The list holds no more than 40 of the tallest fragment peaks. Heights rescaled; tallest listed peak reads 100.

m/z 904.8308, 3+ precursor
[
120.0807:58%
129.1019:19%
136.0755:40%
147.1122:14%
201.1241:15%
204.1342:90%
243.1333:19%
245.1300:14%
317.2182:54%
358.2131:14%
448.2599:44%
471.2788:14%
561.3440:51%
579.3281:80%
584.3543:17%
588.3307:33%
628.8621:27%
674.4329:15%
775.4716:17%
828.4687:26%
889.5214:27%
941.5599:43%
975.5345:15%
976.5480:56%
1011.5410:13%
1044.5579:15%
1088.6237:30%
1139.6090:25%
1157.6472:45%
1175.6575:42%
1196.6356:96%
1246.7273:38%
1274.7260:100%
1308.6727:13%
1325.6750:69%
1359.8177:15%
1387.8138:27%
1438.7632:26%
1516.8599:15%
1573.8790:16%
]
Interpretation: LSINRPFLFSVIEGYSNTILMLGK 99%
PTMs: none; Precursor mass error: -0.5 ppm; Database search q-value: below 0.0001; Species: Dicentrarchus labrax
Matched peaks: y1 = 147.1122, y2 = 204.1342, y3 = 317.2182, y4 = 448.2599, y5 = 561.3440, y6 = 674.4329, y7 = 775.4716, y8 = 889.5214, y9 = 976.5480, y10 = 1139.6090, y11 = 1196.6356, y12 = 1325.6750, y13 = 1438.7632, b2 = 201.1241, b5 = 584.3543, b7 = 828.4687, b8 = 941.5599, b8(2+) = 471.2788, b9 = 1088.6237, b10 = 1175.6575, b10(2+) = 588.3307, b11 = 1274.7260, b12 = 1387.8138, b13 = 1516.8599, b14 = 1573.8790, y1-H2O = 129.1019, y12-NH3 = 1308.6727, b10-H2O = 1157.6472, b10-H2O(2+) = 579.3281, b11-H2O(2+) = 628.8621, a11 = 1246.7273, a12 = 1359.8177, int IE = 243.1333, int PF = 245.1300, int PFL = 358.2131, F immonium = 120.0807, Y immonium = 136.0755

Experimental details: The biological material was derived from Dicentrarchus labrax. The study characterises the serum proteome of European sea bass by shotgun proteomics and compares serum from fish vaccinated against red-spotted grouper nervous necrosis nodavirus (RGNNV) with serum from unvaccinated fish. Conditions of this sample: material: blood serum. Digestion protease: trypsin. Spectrometer: Orbitrap Exploris 480.